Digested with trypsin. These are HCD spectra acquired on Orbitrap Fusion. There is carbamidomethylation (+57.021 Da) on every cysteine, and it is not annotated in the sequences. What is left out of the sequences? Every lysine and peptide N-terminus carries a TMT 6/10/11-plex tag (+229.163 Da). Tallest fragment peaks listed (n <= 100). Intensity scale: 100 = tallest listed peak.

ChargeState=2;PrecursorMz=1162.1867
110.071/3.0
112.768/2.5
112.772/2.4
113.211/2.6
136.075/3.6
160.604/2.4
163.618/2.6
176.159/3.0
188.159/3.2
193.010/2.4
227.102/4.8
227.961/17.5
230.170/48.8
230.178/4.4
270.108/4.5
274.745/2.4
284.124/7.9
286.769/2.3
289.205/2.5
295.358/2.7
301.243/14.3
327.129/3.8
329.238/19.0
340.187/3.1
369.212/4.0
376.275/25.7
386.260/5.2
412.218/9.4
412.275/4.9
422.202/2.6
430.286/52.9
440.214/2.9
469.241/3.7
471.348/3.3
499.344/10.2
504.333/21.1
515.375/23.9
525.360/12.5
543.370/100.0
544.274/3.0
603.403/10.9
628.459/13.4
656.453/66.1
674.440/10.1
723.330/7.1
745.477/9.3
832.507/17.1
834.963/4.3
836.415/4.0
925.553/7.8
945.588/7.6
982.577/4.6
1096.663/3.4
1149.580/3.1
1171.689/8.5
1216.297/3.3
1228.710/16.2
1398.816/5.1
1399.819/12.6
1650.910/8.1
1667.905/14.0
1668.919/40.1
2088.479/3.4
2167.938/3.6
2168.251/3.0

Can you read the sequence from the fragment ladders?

Precursor record: m/z 1162.1867 | charge 2+ | neutral mass 2322.359 Da.

The y ladder begins at 19.018 (water plus a proton) and is read from the C-terminus:
y1 376.275: +357.257 = K(+229.16)
y2 504.333: +128.058 = Q
y3 603.403: +99.070 = V
y4 674.440: +71.037 = A
y5 745.477: +71.037 = A
y6 832.507: +87.030 = S
y7 945.588: +113.081 = L/I
y9 1171.689: +226.101 = a gap that fits E + P (order open)
y10 1228.710: +57.021 = G
y12 1398.816: +170.106 = a gap that fits A + V, or G + L/I (order open)
y(n) 1667.905: +269.089 = a gap of unknown composition
MH+ minus the last y ion: 655.46 = a gap of unknown composition

b ions, from the N-terminus, starting at a proton (1.007):
b1 329.238: +328.231 = V with the terminal +229.16
b2 430.286: +101.048 = T
b3 543.370: +113.084 = L/I
b4 656.453: +113.083 = L/I
b(n) 925.553: +269.100 = a gap of unknown composition
b(n) 982.577: +57.024 = G

The complement of y 1228.710 lies 113.09 from b 982.577: L/I

Partial sequence: VTLL<gap 269.100>GLG<gap 226.101>LSAAVQK. I and L are not distinguished.

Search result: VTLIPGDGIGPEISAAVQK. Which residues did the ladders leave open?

PGD weighs 269.101, for the gap of 269.100.
PE weighs 226.095, for the gap of 226.101.
Peptide mass: 2322.356 Da (calculated).

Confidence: 99%
Annotated peaks: {"227.102": "internal-PE", "230.170": "cleaved tag", "270.108": "internal-PGD", "284.124": "internal-GPE", "301.243": "a1", "327.129": "internal-PGDG", "329.238": "b1", "340.187": "internal-PEI", "376.275": "y1", "412.275": "b2-H2O", "430.286": "b2", "440.214": "internal-PGDGI", "504.333": "y2", "515.375": "a3", "525.360": "b3-H2O", "543.370": "b3", "603.403": "y3", "628.459": "a4", "656.453": "b4", "674.440": "y4", "745.477": "y5", "832.507": "y6", "925.553": "b7", "945.588": "y7", "982.577": "b8", "1171.689": "y9", "1228.710": "y10", "1398.816": "y12", "1667.905": "y15"}